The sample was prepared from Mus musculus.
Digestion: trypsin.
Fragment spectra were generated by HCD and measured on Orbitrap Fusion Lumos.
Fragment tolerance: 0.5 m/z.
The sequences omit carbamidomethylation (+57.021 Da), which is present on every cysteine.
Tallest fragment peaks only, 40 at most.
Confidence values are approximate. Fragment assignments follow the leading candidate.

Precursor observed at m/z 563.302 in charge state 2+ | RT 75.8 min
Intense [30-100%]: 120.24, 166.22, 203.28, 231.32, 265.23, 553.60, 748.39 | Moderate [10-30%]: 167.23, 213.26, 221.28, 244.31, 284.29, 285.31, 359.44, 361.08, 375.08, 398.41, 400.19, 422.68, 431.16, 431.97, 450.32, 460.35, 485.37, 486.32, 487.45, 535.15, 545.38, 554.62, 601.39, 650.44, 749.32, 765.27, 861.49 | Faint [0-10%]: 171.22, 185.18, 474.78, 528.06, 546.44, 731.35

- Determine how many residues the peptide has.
  It has 10 residues.

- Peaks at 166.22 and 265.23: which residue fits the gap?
  Taking the difference yields 99.01, in agreement with valine (V), residue mass 99.07.

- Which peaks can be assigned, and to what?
  166.22 = y1 | 265.23 = y2 | 244.31 = b2 | 400.19 = b4 | 601.39 = b6 | 748.39 = b7 | 861.49 = b8 | 731.35 = b7-NH3 | 120.24 = Imm-F | 749.32 = b7 isotope

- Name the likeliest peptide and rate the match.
  1. DKGVNSFLVF 0.99

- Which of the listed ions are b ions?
  b2, b4, b6, b7 and b8.

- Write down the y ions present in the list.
  y1 and y2.

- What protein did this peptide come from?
  Dihydropyrimidinase-related protein 4 (Dpysl4, O35098), residues 158 to 167.